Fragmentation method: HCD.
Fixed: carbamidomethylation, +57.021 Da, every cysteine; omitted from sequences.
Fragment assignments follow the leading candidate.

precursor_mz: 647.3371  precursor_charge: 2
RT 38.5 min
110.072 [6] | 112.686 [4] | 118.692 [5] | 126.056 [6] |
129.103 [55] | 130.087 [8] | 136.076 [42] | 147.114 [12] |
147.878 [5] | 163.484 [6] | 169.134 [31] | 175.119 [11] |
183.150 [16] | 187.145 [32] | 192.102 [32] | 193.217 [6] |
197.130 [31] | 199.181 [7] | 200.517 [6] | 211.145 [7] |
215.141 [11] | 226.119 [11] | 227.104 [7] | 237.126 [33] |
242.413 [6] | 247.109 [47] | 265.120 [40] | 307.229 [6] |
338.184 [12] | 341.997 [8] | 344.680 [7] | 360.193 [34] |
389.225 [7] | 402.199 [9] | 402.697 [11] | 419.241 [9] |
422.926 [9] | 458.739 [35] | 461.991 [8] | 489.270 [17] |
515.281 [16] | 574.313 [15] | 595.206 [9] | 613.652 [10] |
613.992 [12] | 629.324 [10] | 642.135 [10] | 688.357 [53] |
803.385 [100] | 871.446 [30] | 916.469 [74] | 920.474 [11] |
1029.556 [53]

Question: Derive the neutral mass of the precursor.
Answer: 1292.660 Da, which is the difference m/z − 1.00728 multiplied by 2.

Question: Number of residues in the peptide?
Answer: Its length is 10 residues.

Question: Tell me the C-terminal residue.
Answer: Residue: arginine (R).

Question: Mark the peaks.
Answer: y1 +R (175.119), y2 +Y (338.184), y4 +HV (574.313), y5 +N (688.357), y5^2 (344.680), y6 +N(+0.98) (803.385), y6^2 (402.199), y7 +L (916.469), y7^2 (458.739), y8 +I (1029.556), y8^2 (515.281), b2 +YT (265.120), y3-H2O (419.241), b2-H2O (247.109), b3-H2O (360.193), a2 (237.126), internal-TI-CO (187.145), internal-TI-H2O (197.130), internal-TI (215.141), imm. H (110.072), imm. Y (136.076)

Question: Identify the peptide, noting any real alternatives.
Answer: YTILN(+0.98)NHVYR
Assignment confidence: 98%

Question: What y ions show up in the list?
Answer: y1, y2, y4, y5, y6, y7 and y8.